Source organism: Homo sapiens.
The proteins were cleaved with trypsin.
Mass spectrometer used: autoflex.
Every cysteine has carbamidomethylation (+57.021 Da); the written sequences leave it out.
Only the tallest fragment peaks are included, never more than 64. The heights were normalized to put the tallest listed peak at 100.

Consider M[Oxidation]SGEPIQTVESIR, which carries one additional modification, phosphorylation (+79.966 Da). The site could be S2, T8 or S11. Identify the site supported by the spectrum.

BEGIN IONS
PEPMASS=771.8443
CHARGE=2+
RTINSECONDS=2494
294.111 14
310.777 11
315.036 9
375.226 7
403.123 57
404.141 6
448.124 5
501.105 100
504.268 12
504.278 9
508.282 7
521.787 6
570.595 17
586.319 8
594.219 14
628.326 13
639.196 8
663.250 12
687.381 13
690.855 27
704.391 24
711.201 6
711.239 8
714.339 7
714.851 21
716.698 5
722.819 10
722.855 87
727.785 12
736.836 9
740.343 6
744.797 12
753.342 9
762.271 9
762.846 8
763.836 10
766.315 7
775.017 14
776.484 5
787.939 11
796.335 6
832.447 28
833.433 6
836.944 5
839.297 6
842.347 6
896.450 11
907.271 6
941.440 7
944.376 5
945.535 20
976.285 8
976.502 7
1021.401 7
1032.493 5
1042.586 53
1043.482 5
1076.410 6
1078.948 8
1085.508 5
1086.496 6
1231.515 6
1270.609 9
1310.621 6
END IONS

Result: site S2, M[Oxidation]S[Phospho]GEPIQTVESIR. b4+ at 501.105, y7+ at 832.447 and y9+ at 1042.586 will fit S2 but will not fit T8. The ions b4+ at 501.105, y7+ at 832.447 and y9+ at 1042.586 fit S2 and not S11.

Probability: 99%
Marked peaks: 315.036 b2+, 403.123 b4-H3PO4+, 501.105 b4+, 504.278 y4+, 586.319 y10++, 704.391 y6+, 711.239 b6+, 722.855 precursor-H3PO4++, 762.846 precursor-H2O++, 832.447 y7+, 839.297 b7+, 941.440 b9-H3PO4+, 945.535 y8+, 1021.401 b9-H2O+, 1042.586 y9+, 1270.609 b12-H3PO4+